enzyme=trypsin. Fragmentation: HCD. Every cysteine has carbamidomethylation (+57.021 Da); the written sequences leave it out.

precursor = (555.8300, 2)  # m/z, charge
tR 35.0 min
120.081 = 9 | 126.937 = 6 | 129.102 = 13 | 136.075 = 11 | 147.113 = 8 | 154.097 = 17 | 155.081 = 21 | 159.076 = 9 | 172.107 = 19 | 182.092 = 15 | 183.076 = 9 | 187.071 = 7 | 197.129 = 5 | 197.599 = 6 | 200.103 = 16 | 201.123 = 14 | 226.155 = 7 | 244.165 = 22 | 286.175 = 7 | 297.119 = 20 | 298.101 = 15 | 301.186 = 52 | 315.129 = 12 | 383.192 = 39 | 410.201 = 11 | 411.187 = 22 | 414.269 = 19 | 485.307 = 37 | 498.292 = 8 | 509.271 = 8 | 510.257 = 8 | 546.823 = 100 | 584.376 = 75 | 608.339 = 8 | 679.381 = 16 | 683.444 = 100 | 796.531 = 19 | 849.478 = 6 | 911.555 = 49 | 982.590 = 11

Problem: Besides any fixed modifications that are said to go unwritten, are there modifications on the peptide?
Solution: No.

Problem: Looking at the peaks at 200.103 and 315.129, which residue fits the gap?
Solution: Difference 115.026, in line with aspartate (D) (residue mass 115.027).

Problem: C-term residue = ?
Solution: Lysine (K).

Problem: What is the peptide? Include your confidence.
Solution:
#1 QADIVVAIGPK	0.99

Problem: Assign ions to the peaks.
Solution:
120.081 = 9 [unassigned] | 126.937 = 6 [unassigned] | 129.102 = 13 [y1-H2O] | 136.075 = 11 [unassigned] | 147.113 = 8 [y1] | 154.097 = 17 [unassigned] | 155.081 = 21 [GP internal] | 159.076 = 9 [AD-CO internal] | 172.107 = 19 [a2] | 182.092 = 15 [b2-H2O] | 183.076 = 9 [b2-NH3] | 187.071 = 7 [AD internal] | 197.129 = 5 [unassigned] | 197.599 = 6 [unassigned] | 200.103 = 16 [b2] | 201.123 = 14 [unassigned] | 226.155 = 7 [y2-H2O] | 244.165 = 22 [y2] | 286.175 = 7 [unassigned] | 297.119 = 20 [b3-H2O] | 298.101 = 15 [b3-NH3] | 301.186 = 52 [y3] | 315.129 = 12 [b3] | 383.192 = 39 [unassigned] | 410.201 = 11 [b4-H2O] | 411.187 = 22 [b4-NH3] | 414.269 = 19 [y4] | 485.307 = 37 [y5] | 498.292 = 8 [unassigned] | 509.271 = 8 [b5-H2O] | 510.257 = 8 [b5-NH3] | 546.823 = 100 [prec-H2O++] | 584.376 = 75 [y6] | 608.339 = 8 [b6-H2O] | 679.381 = 16 [b7-H2O] | 683.444 = 100 [y7] | 796.531 = 19 [y8] | 849.478 = 6 [b9-H2O] | 911.555 = 49 [y9] | 982.590 = 11 [y10]

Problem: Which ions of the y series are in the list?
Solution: y1, y2, y3, y4, y5, y6, y7, y8, y9 and y10.

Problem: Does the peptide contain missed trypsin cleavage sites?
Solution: None.

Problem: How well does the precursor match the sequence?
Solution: Calculated m/z: 555.8295; error: +0.9 ppm.

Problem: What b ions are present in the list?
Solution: b2 and b3.